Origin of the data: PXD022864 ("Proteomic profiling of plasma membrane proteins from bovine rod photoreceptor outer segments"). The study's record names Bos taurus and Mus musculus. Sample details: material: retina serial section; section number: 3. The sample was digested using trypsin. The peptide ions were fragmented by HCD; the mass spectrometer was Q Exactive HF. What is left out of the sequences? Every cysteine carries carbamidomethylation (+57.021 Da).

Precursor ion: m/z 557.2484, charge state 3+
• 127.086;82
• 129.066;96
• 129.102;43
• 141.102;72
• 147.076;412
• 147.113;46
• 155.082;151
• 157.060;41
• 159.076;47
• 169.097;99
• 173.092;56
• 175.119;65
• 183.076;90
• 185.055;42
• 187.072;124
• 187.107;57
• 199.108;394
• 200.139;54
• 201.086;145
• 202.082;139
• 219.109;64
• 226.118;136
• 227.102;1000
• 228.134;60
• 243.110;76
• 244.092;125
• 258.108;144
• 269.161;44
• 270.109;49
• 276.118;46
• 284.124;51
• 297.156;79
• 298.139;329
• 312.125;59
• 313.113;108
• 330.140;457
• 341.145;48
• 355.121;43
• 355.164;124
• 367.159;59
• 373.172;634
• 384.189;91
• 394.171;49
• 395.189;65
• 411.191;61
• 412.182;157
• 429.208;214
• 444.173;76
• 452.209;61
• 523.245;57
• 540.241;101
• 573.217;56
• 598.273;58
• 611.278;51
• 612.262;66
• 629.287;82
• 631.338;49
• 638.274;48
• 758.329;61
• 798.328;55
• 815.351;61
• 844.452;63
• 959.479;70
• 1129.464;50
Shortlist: {"SNQVEAEGADAGPAPEAG": "99%"}
Modifications: none
Chemical formula: C67H104N20O30
Calculated mass: 1668.7227 Da
Precursor error: +0.4 ppm
Cleavages seen: 10 of 17
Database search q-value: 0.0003
Organism: Mus musculus
Observed mass: 1668.723 Da
Residues whose order the peaks leave open: S1-N2, E5-A6, A9-G12, P13-A14, A17-G18
Fragment matches:
* 127.09 = GP-CO internal
* 129.07 = y2-H2O
* 141.10 = PA-CO internal
* 147.08 = y2
* 155.08 = GP internal
* 159.08 = EG-CO internal
* 169.10 = PA internal
* 173.09 = EA-CO internal
* 183.08 = EA-H2O internal
* 185.06 = b2-NH3
* 187.07 = EG internal
* 199.11 = PE-CO internal
* 200.14 = QV-CO internal
* 201.09 = EA internal
* 202.08 = b2
* 226.12 = AGP internal
* 227.10 = PE internal
* 228.13 = QV internal
* 243.11 = NQ internal
* 244.09 = GAD internal
* 258.11 = y3-H2O
* 276.12 = y3
* 297.16 = AGPA internal
* 298.14 = APE internal
* 312.13 = b3-H2O
* 313.11 = b3-NH3
* 330.14 = b3
* 341.15 = DAGP internal
* 355.16 = y4-H2O
* 373.17 = y4
* 395.19 = PAPE internal
* 412.18 = b4-NH3
* 429.21 = b4
* 523.25 = y6-H2O
* 540.24 = b5-H2O
* 611.28 = b6-H2O
* 612.26 = b6-NH3
* 629.29 = b6
* 758.33 = b7
* 798.33 = b8-NH3
* 815.35 = b8
* 1129.46 = b12